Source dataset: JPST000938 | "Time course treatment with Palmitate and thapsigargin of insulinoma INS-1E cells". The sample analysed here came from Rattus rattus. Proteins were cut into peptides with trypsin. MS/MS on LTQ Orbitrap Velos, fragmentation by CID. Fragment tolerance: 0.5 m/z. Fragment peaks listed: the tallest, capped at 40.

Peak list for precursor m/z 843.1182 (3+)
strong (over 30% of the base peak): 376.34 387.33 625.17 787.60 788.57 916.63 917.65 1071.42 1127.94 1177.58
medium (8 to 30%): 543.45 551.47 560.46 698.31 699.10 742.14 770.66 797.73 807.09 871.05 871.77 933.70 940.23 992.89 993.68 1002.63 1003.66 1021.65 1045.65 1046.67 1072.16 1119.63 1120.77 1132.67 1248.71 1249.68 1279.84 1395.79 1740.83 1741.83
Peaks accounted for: b16 2+ at 1071.42, y3 at 387.33, b1 at 376.34, b18 2+ at 1177.58, y10 2+ at 625.17, y10 at 1248.71, b8 at 1119.63, b15 2+ at 992.89, b8-H2O 2+ at 551.47, b8 2+ at 560.46, y10 13C at 1249.68, y4 at 543.45
Top candidate: [+304.2054]-AHSVAAMFC[+57.0215]TWAPHLRVLR (confidence 99%)
Molecular formula: C107[13C]7H179N34[15N]O26S2
Theoretical neutral mass: 2526.3407 Da
Precursor mass error: -3.1 ppm
Matched intensity: 35%
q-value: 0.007
Source protein: RCG38529 (rCG_38529, A6KMD6)
Protein positions: 16-34
Measured neutral mass: 2526.333 Da